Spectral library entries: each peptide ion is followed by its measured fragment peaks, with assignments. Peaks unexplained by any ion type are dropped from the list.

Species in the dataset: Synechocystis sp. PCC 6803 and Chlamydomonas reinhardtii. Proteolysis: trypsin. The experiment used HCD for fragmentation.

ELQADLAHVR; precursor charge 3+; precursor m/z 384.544
175.118 ... 54 "y1"
215.139 ... 56 "a2"
225.123 ... 32 "b2-H2O"
298.187 ... 43 "y5++"
355.701 ... 36 "y6++"
411.246 ... 100 "y3"
446.243 ... 65 "y8-H2O++"
446.737 ... 83 "y8-NH3++"
482.282 ... 75 "y4"
595.366 ... 41 "y5"
710.392 ... 39 "y6"
Assignment confidence: 0.99

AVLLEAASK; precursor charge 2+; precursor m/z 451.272
129.102 ... 8 "y1-H2O"
130.086 ... 6 "y1-NH3"
143.118 ... 100 "a2"
147.112 ... 8 "y1"
171.113 ... 34 "b2"
199.180 ... 15 "LL-CO internal"
227.175 ... 11 "LL internal"
234.144 ... 14 "y2"
284.197 ... 6 "b3"
305.181 ... 10 "y3"
314.171 ... 4 "LEA internal"
376.218 ... 15 "y4"
385.207 ... 7 "LEAA internal"
487.251 ... 6 "y5-H2O"
505.260 ... 34 "y5"
600.336 ... 4 "y6-H2O"
618.343 ... 50 "y6"
731.426 ... 63 "y7"
Assignment confidence: 0.99

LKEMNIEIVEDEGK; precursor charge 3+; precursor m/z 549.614
129.102 ... 31 "y1-H2O"
204.134 ... 22 "y2"
213.159 ... 16 "IV internal"
242.186 ... 11 "b2"
315.167 ... 15 "y3-H2O"
333.176 ... 25 "y3"
448.204 ... 43 "y4"
577.243 ... 51 "y5"
599.284 ... 26 "b5-NH3"
616.312 ... 27 "b5"
676.310 ... 100 "y6"
712.364 ... 15 "b6-NH3"
729.394 ... 32 "b6"
789.396 ... 64 "y7"
858.435 ... 28 "b7"
918.434 ... 23 "y8"
Assignment confidence: 0.99